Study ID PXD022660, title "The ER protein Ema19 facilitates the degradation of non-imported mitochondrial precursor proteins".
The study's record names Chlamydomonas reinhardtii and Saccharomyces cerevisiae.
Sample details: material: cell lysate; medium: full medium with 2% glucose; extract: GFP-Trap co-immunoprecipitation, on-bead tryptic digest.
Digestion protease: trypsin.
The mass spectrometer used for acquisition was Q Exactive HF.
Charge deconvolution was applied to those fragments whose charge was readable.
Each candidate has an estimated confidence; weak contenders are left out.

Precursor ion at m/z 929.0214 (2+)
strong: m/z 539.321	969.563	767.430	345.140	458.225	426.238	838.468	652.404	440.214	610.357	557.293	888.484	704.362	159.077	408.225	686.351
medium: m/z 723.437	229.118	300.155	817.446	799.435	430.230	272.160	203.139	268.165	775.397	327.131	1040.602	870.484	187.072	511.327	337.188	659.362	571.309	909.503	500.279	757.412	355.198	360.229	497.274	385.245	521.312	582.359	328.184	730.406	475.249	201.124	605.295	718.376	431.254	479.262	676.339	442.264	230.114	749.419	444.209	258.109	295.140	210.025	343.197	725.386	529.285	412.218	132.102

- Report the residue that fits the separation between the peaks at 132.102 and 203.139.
  The step is 71.037; alanine (A) has residue mass 71.037 and matches it.

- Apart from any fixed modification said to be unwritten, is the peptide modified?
  Negative.

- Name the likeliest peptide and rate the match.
  SAADIVFLAPGLSAIIDAL [confident]

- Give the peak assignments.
  132.102 [y1] | 159.077 [b2] | 203.139 [y2] | 230.114 [b3] | 258.109 [int AAD] | 268.165 [int PGL] | 272.160 [int LSA] | 300.155 [y3-H2O] | 327.131 [b4-H2O] | 328.184 [int DIV] | 345.140 [b4] | 355.198 [int PGLS] | 360.229 [int IVF] | 385.245 [int LSAI] | 426.238 [int PGLSA] | 430.230 [a5] | 431.254 [y4] | 440.214 [b5-H2O] | 458.225 [b5] | 539.321 [int PGLSAI] | 557.293 [b6] | 686.351 [b7-H2O] | 704.362 [b7] | 799.435 [b8-H2O] | 817.446 [b8] | 888.484 [b9] | 969.563 [y10] | 1040.602 [y11]

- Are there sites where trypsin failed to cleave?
  No, none.

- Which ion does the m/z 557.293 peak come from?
  The ion at m/z 557.293 is b6, corresponding to the first 6 residues (SAADIV), charge 1+.